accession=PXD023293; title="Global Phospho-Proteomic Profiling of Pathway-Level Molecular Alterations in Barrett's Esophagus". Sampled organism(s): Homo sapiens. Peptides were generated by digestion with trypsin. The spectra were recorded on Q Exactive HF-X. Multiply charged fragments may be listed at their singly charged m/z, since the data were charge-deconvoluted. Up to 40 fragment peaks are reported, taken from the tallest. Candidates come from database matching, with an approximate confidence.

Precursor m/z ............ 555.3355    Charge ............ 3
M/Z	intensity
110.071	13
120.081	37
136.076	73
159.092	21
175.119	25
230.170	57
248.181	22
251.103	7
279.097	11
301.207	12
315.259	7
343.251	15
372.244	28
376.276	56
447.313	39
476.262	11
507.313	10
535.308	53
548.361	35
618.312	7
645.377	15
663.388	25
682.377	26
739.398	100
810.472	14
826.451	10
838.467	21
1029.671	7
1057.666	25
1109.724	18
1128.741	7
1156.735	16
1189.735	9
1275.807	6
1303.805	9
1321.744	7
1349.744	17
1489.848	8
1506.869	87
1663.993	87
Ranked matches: {"(tmt)-LVK(tmt)EEVFWR": "98%"}
Modifications: a TMT 6/10/11-plex tag on the N-terminus and a TMT 6/10/11-plex tag on K3 | Calculated mass: 1662.9863 Da | Share of listed intensity explained: 31% | Bonds covered: 5 of 8 | Protein: Synapse-associated protein 1 (SYAP1, Q96A49) | Residues: 192-200 | Organism: Homo sapiens | Measured neutral mass: 1662.985 Da | Stretches of unproven order: V2-E5
Annotation: 120.081 [imm F], 159.092 [imm W], 175.119 [y1+], 230.170 [intact tag], 315.259 [a1+], 343.251 [b1+], 1029.671 [a5+], 1057.666 [b5+], 1128.741 [a6+], 1156.735 [b6+], 1275.807 [a7+], 1303.805 [b7+], 1321.744 [y8+], 1663.993 [p+]